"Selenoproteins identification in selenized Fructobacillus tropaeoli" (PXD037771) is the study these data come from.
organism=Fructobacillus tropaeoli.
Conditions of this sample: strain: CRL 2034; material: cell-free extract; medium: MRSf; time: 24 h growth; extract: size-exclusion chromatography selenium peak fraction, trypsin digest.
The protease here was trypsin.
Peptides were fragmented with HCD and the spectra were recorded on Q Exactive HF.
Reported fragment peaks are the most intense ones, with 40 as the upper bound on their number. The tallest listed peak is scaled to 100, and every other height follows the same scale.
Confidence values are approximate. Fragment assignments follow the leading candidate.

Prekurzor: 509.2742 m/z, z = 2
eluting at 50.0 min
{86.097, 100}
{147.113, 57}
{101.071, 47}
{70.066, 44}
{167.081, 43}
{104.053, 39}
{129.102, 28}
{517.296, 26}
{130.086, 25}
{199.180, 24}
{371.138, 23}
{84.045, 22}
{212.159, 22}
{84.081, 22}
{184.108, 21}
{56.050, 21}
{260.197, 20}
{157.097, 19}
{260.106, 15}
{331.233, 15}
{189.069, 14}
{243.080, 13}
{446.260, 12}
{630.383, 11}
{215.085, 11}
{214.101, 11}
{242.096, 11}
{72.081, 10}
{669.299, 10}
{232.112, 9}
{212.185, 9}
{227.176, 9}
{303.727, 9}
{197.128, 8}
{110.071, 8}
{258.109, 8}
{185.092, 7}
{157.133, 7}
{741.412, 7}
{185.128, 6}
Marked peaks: y1 (147.113); y2 (260.197); y3 (331.233); y4 (446.260); y5 (517.296); y6 (630.383); b2 (260.106); y1-H2O (129.102); y1-NH3 (130.086); y7-NH3 (741.412); b2-H2O (242.096); b2-NH3 (243.080); b3-NH3 (371.138); b6-H2O (669.299); a1 (101.071); a2 (232.112); internal-LA-CO (157.133); internal-LA (185.128); internal-ADA (258.109); immonium Q-NH3 (84.045); immonium K-NH3 (84.081); immonium L/I (86.097); immonium M (104.053)
Candidate: QMQLADALK
P(correct): 99%
Chemical formula: C43H76N12O14S
Monoisotopic mass: 1016.5325 Da
Mass error: +1.4 ppm
Matched intensity: 65%
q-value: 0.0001
Taxon: Fructobacillus tropaeoli